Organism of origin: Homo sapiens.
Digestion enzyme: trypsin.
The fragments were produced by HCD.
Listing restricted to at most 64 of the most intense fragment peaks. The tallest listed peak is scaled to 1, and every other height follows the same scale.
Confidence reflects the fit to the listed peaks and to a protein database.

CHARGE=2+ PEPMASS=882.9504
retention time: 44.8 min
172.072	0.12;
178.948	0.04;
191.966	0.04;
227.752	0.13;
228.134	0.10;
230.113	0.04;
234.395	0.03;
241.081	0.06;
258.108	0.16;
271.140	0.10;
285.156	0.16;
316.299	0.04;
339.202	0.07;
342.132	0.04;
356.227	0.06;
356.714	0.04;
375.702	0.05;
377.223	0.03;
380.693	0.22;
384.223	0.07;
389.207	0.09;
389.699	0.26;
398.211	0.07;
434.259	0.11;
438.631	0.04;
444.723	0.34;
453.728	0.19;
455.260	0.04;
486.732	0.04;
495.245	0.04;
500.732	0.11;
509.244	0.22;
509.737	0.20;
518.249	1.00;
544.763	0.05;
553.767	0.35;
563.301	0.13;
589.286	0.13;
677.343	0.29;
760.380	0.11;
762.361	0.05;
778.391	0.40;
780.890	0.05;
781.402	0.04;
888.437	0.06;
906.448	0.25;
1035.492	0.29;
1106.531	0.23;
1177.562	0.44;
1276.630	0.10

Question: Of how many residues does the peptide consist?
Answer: The peptide is 14 residues long.

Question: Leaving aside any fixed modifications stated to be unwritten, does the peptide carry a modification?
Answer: Yes, modified as follows: a TMTpro tag on the N-terminus.

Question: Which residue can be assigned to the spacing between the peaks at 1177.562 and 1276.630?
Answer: A difference of 99.068 is observed; it matches valine (V), residue mass 99.068.

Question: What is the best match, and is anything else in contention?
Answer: [+304.2071]-EENTQEAAVLNGVS, 99%

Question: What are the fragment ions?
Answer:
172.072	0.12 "n/a";
178.948	0.04 "n/a";
191.966	0.04 "n/a";
227.752	0.13 "n/a";
228.134	0.10 "n/a";
230.113	0.04 "n/a";
234.395	0.03 "n/a";
241.081	0.06 "n/a";
258.108	0.16 "n/a";
271.140	0.10 "int(NGV)";
285.156	0.16 "int(LNG)";
316.299	0.04 "n/a";
339.202	0.07 "n/a";
342.132	0.04 "n/a";
356.227	0.06 "n/a";
356.714	0.04 "n/a";
375.702	0.05 "n/a";
377.223	0.03 "n/a";
380.693	0.22 "n/a";
384.223	0.07 "int(VLNG)";
389.207	0.09 "n/a";
389.699	0.26 "n/a";
398.211	0.07 "n/a";
434.259	0.11 "b1";
438.631	0.04 "n/a";
444.723	0.34 "n/a";
453.728	0.19 "n/a";
455.260	0.04 "n/a";
486.732	0.04 "n/a";
495.245	0.04 "n/a";
500.732	0.11 "n/a";
509.244	0.22 "n/a";
509.737	0.20 "n/a";
518.249	1.00 "n/a";
544.763	0.05 "n/a";
553.767	0.35 "n/a";
563.301	0.13 "b2";
589.286	0.13 "n/a";
677.343	0.29 "b3";
760.380	0.11 "b4-H2O";
762.361	0.05 "n/a";
778.391	0.40 "b4";
780.890	0.05 "n/a";
781.402	0.04 "n/a";
888.437	0.06 "b5-H2O";
906.448	0.25 "b5";
1035.492	0.29 "b6";
1106.531	0.23 "b7";
1177.562	0.44 "b8";
1276.630	0.10 "b9"

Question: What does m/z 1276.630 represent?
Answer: The ion observed at m/z 1276.630 is b9. It represents the first 9 residues (EENTQEAAV), charge 1+.

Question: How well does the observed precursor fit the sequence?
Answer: Calculation gives m/z 882.9504, hence an error of 0.0 ppm.

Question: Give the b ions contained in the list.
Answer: b1, b2, b3, b4, b5, b6, b7, b8 and b9.

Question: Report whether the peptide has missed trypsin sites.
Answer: It has none.